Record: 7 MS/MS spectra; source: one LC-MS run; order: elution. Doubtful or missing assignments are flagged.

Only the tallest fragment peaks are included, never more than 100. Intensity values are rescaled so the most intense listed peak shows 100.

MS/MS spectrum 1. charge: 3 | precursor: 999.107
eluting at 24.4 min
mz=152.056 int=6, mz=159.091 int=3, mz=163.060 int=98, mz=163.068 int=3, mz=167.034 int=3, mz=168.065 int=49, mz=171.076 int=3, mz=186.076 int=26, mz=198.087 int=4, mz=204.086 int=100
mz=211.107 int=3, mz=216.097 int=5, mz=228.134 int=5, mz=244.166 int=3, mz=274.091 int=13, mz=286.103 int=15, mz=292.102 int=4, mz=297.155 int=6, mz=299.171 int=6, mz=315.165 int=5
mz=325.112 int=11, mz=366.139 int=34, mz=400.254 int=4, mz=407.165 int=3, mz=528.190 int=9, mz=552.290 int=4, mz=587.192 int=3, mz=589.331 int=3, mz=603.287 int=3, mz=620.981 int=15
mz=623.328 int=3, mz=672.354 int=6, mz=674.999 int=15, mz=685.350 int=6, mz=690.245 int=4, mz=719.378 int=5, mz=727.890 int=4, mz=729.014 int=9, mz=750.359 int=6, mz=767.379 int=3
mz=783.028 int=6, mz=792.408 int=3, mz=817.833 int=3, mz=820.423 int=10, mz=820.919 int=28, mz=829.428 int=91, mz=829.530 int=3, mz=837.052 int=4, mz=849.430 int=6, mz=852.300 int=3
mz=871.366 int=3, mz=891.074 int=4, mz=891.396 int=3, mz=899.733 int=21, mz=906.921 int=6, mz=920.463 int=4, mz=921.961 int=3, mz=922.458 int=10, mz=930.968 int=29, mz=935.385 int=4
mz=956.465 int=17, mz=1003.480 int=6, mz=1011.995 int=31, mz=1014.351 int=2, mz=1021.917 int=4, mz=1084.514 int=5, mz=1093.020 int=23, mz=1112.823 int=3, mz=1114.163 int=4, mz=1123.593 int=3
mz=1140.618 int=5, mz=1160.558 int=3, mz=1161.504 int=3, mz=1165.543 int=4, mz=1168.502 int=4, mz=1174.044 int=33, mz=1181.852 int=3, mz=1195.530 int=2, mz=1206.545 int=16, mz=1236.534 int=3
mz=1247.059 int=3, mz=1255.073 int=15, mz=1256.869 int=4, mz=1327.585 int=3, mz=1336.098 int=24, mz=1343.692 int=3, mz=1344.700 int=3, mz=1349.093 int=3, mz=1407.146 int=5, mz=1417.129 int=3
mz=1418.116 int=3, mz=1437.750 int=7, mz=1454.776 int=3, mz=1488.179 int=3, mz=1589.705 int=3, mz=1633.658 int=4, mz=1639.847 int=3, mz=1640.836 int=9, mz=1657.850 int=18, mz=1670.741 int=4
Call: QSVPAHFVALNGSK carrying about 1541 Da of N-glycan of unsettled composition, probability 90%
Interpreted peaks:
168.07 → HexNAc-2H2O
186.08 → HexNAc-H2O
198.09 → b2-H2O
204.09 → HexNAc
216.10 → b2
228.13 → int LN
297.16 → b3-H2O
299.17 → int ALN
315.17 → b3
366.14 → HexHexNAc
528.19 → Hex2HexNAc
552.29 → int PAHFV
589.33 → y6
603.29 → b6-NH3
620.98 → Y2+++
623.33 → int PAHFVA
675.00 → Y3+++
727.89 → Y0++
729.01 → Y4+++
750.36 → b7-NH3
767.38 → b7
783.03 → Y5+++
829.43 → Y1++
849.43 → b8-NH3
920.46 → b9-NH3
930.97 → Y2++
1012.00 → Y3++
1093.02 → Y4++
1123.59 → y11-NH3
1140.62 → y11
1174.04 → Y5++
1454.78 → Y0
1657.85 → Y1

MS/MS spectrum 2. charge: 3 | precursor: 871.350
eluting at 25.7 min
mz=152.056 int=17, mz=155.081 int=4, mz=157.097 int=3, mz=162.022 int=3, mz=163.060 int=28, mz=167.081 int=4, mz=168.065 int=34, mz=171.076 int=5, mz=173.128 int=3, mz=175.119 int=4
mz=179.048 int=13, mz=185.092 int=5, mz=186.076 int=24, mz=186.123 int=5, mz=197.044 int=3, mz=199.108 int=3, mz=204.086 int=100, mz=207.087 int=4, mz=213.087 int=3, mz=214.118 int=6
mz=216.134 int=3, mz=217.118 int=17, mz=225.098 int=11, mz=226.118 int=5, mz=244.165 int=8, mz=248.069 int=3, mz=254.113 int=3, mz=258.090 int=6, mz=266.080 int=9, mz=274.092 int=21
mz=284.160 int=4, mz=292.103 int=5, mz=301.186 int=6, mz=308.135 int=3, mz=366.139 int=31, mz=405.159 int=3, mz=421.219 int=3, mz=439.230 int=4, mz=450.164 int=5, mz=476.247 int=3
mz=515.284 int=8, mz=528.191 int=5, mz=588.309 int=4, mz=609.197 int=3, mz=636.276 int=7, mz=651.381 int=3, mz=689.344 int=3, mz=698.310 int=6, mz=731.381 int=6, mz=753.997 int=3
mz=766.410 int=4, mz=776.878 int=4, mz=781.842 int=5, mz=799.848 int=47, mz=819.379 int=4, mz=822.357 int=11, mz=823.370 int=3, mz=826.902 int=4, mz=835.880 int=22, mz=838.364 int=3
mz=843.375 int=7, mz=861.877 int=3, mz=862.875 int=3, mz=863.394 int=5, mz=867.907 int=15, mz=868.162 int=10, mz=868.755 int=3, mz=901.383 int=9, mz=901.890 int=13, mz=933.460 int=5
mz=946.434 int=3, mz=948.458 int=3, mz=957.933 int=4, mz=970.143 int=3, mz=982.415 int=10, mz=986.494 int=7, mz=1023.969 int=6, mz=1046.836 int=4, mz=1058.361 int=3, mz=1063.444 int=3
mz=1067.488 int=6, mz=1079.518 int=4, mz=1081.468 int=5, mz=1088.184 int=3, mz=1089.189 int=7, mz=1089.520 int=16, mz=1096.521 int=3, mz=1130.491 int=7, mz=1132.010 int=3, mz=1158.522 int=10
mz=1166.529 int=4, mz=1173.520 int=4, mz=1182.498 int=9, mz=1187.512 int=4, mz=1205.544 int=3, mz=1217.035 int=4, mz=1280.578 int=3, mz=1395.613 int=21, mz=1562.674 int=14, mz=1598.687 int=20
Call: NVSC[Carbamidomethyl]LWC[Carbamidomethyl]NTNK carrying about 1216 Da of N-glycan of unsettled composition, probability 90%
Interpreted peaks:
168.07 → HexNAc-2H2O
186.08 → HexNAc-H2O
186.12 → a2
204.09 → HexNAc
214.12 → b2
248.07 → int SC[Carbamidomethyl]
366.14 → HexHexNAc
476.25 → y4
528.19 → Hex2HexNAc
636.28 → y5
698.31 → Y0++
799.85 → Y1++
822.36 → y6
901.38 → Y2++
901.89 → Y2++ iso1
982.42 → Y3++
1063.44 → Y4++
1182.50 → y9
1395.61 → Y0
1598.69 → Y1

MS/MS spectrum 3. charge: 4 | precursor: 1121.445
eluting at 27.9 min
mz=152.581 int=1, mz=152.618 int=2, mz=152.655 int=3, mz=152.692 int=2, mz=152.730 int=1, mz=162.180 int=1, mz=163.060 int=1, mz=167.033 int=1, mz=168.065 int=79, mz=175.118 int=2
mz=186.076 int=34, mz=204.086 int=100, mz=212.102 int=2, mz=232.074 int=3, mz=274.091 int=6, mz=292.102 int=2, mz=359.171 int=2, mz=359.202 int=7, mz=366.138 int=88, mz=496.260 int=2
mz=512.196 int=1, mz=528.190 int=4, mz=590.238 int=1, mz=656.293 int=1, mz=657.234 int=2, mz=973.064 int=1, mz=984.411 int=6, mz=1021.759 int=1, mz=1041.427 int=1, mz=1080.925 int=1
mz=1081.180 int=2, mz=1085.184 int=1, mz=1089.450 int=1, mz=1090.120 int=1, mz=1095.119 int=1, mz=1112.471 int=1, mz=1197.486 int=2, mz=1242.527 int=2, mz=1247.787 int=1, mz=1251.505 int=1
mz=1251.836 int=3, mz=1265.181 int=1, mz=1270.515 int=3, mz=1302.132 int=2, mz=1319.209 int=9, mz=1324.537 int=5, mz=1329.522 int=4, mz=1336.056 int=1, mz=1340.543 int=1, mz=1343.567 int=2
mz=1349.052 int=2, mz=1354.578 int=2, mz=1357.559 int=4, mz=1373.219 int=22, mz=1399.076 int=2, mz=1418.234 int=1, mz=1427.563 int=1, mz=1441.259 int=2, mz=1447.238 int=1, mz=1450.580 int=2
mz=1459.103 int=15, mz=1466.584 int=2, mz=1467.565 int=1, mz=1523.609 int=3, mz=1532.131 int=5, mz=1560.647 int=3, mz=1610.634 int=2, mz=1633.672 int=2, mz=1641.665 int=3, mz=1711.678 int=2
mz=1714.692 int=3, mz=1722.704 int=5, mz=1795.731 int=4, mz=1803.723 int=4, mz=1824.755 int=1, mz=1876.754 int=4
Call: C[Carbamidomethyl]APNFWNLTSGHGC[Carbamidomethyl]QPC[Carbamidomethyl]AC[Carbamidomethyl]HPSR plus an N-glycan near 1769 Da; its composition is open, probability 90%
Interpreted peaks:
168.07 → HexNAc-2H2O
175.12 → y1
186.08 → HexNAc-H2O
204.09 → HexNAc
212.10 → int PN
232.07 → b2
359.17 → int PNF
359.20 → y3
366.14 → HexHexNAc
496.26 → y4
512.20 → HexHexNAcFuc
528.19 → Hex2HexNAc
590.24 → b5
656.29 → y5
973.06 → Y1+++
984.41 → y8
1021.76 → Y1+Fuc+++
1089.45 → Y2+Fuc+++
1112.47 → y9
1270.52 → b22++
1329.52 → y11
1357.56 → Y0++
1459.10 → Y1++
1466.58 → y12
1523.61 → y13
1532.13 → Y1+Fuc++
1560.65 → Y2++
1610.63 → y14
1633.67 → Y2+Fuc++
1641.67 → Y3++
1711.68 → y15
1722.70 → Y4++
1803.72 → Y5++
1824.76 → y16

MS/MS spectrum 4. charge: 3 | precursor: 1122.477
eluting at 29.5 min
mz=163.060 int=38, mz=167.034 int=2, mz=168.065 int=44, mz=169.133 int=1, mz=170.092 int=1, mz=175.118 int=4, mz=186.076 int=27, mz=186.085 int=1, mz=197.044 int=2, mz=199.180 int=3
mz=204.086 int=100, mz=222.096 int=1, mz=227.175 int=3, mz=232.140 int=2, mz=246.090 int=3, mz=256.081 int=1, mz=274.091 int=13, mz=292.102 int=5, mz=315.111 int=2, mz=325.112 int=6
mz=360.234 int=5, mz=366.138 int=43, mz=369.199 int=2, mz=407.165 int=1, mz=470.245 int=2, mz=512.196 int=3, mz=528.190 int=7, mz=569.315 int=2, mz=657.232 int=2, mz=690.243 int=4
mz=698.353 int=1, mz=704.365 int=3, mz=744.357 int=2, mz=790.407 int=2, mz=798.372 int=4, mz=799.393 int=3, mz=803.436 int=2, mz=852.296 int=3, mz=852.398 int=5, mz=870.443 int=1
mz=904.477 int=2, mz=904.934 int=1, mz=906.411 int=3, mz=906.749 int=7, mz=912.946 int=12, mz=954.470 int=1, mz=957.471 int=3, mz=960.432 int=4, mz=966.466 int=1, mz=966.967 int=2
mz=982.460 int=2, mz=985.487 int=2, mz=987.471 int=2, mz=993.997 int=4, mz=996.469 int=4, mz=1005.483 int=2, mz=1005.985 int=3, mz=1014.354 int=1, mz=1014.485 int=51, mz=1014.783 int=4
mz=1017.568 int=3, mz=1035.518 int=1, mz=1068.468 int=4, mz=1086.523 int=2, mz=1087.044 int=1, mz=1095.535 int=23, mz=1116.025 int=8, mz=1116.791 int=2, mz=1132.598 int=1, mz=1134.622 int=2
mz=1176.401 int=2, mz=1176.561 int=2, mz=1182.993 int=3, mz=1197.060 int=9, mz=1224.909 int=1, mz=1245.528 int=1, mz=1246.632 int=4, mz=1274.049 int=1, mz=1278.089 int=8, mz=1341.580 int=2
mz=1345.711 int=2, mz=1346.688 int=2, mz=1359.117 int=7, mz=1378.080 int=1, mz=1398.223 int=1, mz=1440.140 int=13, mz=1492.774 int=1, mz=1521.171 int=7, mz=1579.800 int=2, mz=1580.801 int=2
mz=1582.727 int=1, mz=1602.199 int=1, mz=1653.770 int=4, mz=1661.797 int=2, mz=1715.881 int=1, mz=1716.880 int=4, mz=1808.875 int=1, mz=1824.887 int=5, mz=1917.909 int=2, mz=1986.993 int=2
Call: NMSFVNDLTVTQDGRK plus an N-glycan near 1541 Da; its composition is open, probability 90%
Interpreted peaks:
168.07 → HexNAc-2H2O
186.08 → HexNAc-H2O
204.09 → HexNAc
246.09 → b2
315.11 → b3-H2O
360.23 → y3
366.14 → HexHexNAc
528.19 → Hex2HexNAc
704.37 → y6
744.36 → Y2+++
790.41 → y14++
798.37 → Y3+++
803.44 → y7
852.40 → Y4+++
904.48 → y8
906.41 → Y5+++
906.75 → Y5+++ iso1
912.95 → Y0++
1014.49 → Y1++
1017.57 → y9
1116.03 → Y2++
1132.60 → y10
1197.06 → Y3++
1246.63 → y11
1278.09 → Y4++
1345.71 → y12
1359.12 → Y5++
1492.77 → y13
1579.80 → y14
1580.80 → y14 iso1
1824.89 → Y0

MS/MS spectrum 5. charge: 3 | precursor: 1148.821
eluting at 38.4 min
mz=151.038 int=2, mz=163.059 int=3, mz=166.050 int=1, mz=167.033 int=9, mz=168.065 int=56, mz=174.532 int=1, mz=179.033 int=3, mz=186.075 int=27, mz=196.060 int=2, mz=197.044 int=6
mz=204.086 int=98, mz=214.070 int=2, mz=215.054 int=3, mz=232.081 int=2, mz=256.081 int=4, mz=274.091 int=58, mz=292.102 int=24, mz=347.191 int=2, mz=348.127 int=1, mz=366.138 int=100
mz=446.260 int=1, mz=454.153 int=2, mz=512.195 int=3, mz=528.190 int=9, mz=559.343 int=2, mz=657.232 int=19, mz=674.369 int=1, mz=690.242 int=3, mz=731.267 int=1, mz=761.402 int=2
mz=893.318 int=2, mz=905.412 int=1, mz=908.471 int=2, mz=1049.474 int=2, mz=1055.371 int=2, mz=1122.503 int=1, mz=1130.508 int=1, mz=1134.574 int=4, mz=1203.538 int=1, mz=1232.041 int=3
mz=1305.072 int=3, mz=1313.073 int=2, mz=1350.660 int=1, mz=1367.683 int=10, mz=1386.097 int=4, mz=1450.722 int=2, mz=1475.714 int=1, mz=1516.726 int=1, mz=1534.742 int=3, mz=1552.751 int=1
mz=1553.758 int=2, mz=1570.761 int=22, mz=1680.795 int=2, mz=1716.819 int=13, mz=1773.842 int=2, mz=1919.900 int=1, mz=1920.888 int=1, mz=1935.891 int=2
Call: NMTLFSDLVAEK with an N-glycan of about 2077 Da, composition not settled, probability 90%
Interpreted peaks:
168.07 → HexNAc-2H2O
186.08 → HexNAc-H2O
204.09 → HexNAc
347.19 → y3
366.14 → HexHexNAc
446.26 → y4
512.20 → HexHexNAcFuc
528.19 → Hex2HexNAc
559.34 → y5
674.37 → y6
761.40 → y7
905.41 → b8-NH3
908.47 → y8
1049.47 → Y4++
1130.51 → Y5++
1367.68 → Y0
1570.76 → Y1
1716.82 → Y1+Fuc
1773.84 → Y2
1919.90 → Y2+Fuc
1920.89 → Y2+Fuc iso1
1935.89 → Y3

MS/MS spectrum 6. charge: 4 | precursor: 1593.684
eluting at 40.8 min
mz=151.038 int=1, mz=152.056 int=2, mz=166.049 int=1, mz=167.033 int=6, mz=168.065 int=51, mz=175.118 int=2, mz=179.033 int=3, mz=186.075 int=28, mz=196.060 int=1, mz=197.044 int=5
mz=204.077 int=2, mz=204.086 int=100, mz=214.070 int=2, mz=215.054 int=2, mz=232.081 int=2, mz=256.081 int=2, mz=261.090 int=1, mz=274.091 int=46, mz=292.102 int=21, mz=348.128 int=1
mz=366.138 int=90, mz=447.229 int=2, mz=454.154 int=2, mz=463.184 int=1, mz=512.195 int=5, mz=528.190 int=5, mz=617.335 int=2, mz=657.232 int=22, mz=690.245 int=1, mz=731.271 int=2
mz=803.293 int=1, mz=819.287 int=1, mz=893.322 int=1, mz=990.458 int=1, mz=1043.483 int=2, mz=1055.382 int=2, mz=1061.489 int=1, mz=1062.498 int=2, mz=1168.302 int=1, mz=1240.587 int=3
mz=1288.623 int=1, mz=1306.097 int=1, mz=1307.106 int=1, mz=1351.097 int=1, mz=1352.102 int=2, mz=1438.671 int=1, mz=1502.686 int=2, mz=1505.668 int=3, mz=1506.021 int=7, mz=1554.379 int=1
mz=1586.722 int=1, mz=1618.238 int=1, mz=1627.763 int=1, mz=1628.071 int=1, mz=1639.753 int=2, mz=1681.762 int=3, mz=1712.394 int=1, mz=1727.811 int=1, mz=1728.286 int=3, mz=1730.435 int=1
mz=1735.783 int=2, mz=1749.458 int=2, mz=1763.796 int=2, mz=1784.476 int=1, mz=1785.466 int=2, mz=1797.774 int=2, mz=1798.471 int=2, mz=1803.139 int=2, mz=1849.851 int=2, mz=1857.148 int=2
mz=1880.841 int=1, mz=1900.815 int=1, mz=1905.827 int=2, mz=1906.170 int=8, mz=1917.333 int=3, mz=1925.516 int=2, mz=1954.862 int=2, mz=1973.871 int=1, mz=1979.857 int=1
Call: no confident match

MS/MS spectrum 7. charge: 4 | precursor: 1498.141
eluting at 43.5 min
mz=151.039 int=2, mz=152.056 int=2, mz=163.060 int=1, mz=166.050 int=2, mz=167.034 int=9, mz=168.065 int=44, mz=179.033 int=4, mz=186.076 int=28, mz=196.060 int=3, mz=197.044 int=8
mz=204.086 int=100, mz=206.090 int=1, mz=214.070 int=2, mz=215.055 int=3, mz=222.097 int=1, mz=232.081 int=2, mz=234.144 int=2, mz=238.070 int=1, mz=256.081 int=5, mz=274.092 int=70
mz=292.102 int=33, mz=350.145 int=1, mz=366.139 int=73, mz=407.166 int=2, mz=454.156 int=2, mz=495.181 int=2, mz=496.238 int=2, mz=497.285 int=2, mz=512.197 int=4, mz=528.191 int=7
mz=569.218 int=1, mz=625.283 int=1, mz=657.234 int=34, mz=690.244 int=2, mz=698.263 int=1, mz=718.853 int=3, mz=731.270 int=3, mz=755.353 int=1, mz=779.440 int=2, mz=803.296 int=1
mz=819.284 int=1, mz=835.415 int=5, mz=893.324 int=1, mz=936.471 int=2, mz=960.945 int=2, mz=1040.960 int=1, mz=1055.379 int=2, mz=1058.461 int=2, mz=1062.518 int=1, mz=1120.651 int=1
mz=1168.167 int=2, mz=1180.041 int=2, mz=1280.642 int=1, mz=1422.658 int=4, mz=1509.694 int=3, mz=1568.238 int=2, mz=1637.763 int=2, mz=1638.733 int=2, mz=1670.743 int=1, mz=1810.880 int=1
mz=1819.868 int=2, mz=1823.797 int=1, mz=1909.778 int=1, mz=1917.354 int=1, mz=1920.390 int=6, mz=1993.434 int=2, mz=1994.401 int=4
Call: AN[Glycan:HexNAc4Hex5Fuc1NeuAc2]TSQPGVLQGGAVYLC[Carbamidomethyl]PWGASPTQC[Carbamidomethyl]TPIEFDSK picked at isotope +2, probability 90%
Mods: an N-glycan of composition HexNAc4Hex5Fuc1NeuAc2 on N2, carbamidomethylation on C17 and carbamidomethylation on C26
Bond coverage: 13 of 33
Residues the ladder does not order: A1-Q5, P6-V14, Y15-L16, G20-A21, P23-C26, P28-I29, F31-D32, S33-K34
Interpreted peaks:
168.07 → HexNAc-2H2O
186.08 → HexNAc-H2O
204.09 → HexNAc
234.14 → y2
274.09 → NeuAc-H2O
292.10 → NeuAc
366.14 → HexHexNAc
496.24 → y4
512.20 → HexHexNAcFuc
528.19 → Hex2HexNAc
625.28 → y5
657.23 → HexHexNAcNeuAc
755.35 → y13++
835.42 → y7
936.47 → y8
960.95 → y17++
1040.96 → y18++
1280.64 → b14
1422.66 → y12
1509.69 → y13
1568.24 → y29++
1637.76 → y15
1823.80 → y16
1920.39 → Y1++
1993.43 → Y1+Fuc++

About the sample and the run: Proteolysis: trypsin. Fragmentation: HCD.